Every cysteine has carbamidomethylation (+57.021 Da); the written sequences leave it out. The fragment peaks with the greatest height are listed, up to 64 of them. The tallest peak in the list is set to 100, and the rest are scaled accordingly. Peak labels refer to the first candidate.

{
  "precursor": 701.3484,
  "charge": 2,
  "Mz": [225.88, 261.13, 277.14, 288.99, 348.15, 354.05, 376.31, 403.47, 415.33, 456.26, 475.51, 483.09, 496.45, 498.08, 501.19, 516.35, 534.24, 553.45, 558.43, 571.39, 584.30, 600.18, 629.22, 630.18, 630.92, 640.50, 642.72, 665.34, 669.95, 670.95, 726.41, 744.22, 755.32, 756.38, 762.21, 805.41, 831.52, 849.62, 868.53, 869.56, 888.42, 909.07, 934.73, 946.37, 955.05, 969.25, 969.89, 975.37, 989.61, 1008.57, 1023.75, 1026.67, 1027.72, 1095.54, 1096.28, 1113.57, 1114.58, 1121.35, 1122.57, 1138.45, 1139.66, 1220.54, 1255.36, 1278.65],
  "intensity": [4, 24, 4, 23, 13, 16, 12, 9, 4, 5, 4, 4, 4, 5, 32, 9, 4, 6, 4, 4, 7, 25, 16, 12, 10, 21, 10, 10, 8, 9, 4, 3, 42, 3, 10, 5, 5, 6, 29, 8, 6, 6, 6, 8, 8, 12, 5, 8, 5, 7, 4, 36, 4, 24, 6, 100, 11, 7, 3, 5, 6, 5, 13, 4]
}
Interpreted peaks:
496.45 y_4+
553.45 y_5+ +G
640.50 y_6+ +S
755.32 y_7+ +D
868.53 y_8+ +L
969.25 y_9+ +T
1026.67 y_10+ +G
1113.57 y_11+ +S
288.99 b_2+ +(+26.02)-VY
376.31 b_3+ +S
534.24 b_5+ +GT
762.21 b_7+ +LD
1255.36 b_12+
1008.57 y_10-H2O+
1095.54 y_11-H2O+
415.33 b_4-H2O+
516.35 b_5-H2O+
629.22 b_6-H2O+
744.22 b_7-H2O+
831.52 b_8-H2O+
888.42 b_9-H2O+
975.37 b_10-H2O+
1138.45 b_11-H2O+
261.13 a_2+
348.15 a_3+
756.38 y_7+ M+1
869.56 y_8+ M+1
1027.72 y_10+ M+1
1114.58 y_11+ M+1
Peptide candidates:
1. (+26.02)-VYSGTLDSGSYVK | 0.55
Neutral mass: 1400.682 Da

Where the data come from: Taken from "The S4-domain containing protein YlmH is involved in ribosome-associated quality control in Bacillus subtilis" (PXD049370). The sample comes from Bacillus subtilis subsp. subtilis str. 168. FLAG-tagged protein pulled down with anti-FLAG M2 beads from LB-grown cells, SDS-PAGE, in-gel trypsin digestion, C18 cleanup; Easy-nLC 1200, 50 cm C18 column, 60 min gradient, Q Exactive Plus, HCD, label-free. The sample: strain: 168; material: cells; medium: LB; extract: anti-FLAG affinity pull-down, in-gel tryptic digest. Proteins were subjected to digestion with trypsin. Data acquired on Q Exactive Plus. The fragment scans are low resolution (about ±0.5 m/z).